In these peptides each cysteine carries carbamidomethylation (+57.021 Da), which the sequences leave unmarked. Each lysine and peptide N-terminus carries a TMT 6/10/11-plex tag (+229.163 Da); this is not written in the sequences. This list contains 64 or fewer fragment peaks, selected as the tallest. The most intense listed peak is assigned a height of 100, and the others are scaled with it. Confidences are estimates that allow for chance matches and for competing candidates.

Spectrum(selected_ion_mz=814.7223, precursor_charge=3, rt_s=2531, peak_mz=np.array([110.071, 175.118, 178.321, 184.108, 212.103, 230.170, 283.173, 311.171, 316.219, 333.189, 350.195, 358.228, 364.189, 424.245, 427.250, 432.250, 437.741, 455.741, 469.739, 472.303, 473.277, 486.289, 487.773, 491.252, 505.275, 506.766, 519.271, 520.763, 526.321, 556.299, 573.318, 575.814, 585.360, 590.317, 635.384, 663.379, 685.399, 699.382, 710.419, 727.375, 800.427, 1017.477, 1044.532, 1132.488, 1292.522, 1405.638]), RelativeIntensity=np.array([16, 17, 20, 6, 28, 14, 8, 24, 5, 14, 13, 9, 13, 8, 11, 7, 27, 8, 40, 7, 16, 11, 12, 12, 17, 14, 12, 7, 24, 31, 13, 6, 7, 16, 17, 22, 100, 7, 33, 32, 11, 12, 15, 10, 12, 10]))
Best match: NM(ox)VHPNVICDGCN(deam)GPVVGTR [0.99]
Mods: oxidation on M2 and deamidation on N13; Intensity explained: 62%; Cleavages seen: 13 of 19; Protein: Sequestosome-1 (SQSTM1, Q13501); Residues: 120-139; Protein's organism: Homo sapiens; Measured neutral mass: 2441.145 Da
Fragment assignments:
110.071	imm H
175.118	y1
184.108	int PN-CO
212.103	int PN
230.170	cleaved tag
311.171	int PNV
316.219	a1
333.189	y3
364.189	b4^2+
427.250	b2-CH4SO
432.250	y4
469.739	b6^2+
491.252	b2
519.271	b7^2+
526.321	b3-CH4SO
575.814	b8^2+
590.317	b3
663.379	b4-CH4SO
685.399	y7
699.382	a4
727.375	b4
800.427	y8
1017.477	y10
1132.488	y11
1292.522	y12
1405.638	y13

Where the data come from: The sample derives from Homo sapiens. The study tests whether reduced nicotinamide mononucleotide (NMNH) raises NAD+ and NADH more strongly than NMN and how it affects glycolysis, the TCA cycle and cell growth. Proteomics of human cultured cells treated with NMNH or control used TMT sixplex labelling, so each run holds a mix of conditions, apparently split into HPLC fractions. Sample details: material: cultured cells. Proteins were digested with trypsin. Spectra were acquired by HCD fragmentation; the instrument was Orbitrap Fusion Lumos.